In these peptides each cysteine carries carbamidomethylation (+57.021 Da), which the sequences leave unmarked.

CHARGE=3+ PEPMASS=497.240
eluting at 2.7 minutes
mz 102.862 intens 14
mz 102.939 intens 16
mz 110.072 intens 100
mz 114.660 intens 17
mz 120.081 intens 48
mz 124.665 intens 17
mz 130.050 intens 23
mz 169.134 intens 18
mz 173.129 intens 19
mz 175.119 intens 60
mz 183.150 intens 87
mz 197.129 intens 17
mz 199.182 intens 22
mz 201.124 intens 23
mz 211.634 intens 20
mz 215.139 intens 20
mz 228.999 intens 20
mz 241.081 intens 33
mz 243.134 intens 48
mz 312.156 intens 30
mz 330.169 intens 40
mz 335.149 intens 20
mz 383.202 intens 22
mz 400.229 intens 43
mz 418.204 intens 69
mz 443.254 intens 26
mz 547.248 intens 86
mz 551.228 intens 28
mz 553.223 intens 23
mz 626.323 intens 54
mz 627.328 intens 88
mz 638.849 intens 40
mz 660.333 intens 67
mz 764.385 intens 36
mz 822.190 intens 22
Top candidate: ISELEEELENER
Estimated probability: 99%
Also possible: n/a
Calculated monoisotopic mass: 1488.6944 Da
Neutral mass: 1488.698 Da
Stretches of unproven order: I1-S2, N10-E11
Peak assignments:
173.129,a2
175.119,y1
201.124,b2
312.156,b3-H2O
330.169,b3
418.204,y3
443.254,b4
547.248,y4
660.333,y5

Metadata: The protease here was trypsin. Fragmentation | HCD.